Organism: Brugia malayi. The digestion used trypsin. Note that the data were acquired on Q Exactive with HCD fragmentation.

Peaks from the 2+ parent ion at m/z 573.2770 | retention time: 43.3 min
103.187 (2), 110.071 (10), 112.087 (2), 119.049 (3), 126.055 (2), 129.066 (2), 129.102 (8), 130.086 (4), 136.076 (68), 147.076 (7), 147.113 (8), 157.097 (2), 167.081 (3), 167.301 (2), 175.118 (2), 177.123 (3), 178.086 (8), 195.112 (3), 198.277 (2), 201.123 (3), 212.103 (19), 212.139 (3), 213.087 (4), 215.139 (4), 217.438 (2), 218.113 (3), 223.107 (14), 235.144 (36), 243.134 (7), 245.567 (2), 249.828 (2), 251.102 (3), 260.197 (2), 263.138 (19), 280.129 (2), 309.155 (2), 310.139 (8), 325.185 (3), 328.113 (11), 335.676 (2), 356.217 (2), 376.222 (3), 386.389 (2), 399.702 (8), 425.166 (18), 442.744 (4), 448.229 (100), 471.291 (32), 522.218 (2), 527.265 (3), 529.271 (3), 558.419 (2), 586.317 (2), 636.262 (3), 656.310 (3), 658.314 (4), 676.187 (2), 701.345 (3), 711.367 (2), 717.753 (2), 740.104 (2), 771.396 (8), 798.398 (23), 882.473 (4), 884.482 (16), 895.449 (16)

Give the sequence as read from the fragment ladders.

Given a precursor m/z of 573.2770 and a charge of 2+, the neutral mass equals 1144.539 Da.

y series (read from the C-terminus; start 19.018, water plus a proton):
y1 147.113: +128.095 = K
y2 260.197: +113.084 = L/I
y4 471.291: +211.094 = a gap consistent with N + P
y5 586.317: +115.026 = D
y6 701.345: +115.028 = D
y7 798.398: +97.053 = P
y8 895.449: +97.051 = P
Whole peptide (MH+) minus the last y ion: 250.10 = a gap consistent with S + Y

Result: (250.10 Da)PPDD(211.094 Da)LK, incomplete where a mass is shown. Any L could be I.

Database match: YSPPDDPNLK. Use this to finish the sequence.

YS accounts for the 250.10 gap (calc. 250.095).
PN accounts for the 211.094 gap (calc. 211.096).
Peptide mass: 1144.540 Da (calculated).

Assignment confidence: 99%
Annotation: y1-H2O at 129.10, y1-NH3 at 130.09, imm. Y at 136.08, y1 at 147.11, int. PP at 195.11, int. PN at 212.10, int. PD at 213.09, a2 at 223.11, b2 at 251.10, y2 at 260.20, int. PPD at 310.14, int. PNL at 325.19, int. PDD at 328.11, y7²⁺ at 399.70, int. PPDD at 425.17, y8²⁺ at 448.23, y4 at 471.29, int. PPDDP at 522.22, y5 at 586.32, int. PPDDPN at 636.26, y6 at 701.35, y7 at 798.40, y8 at 895.45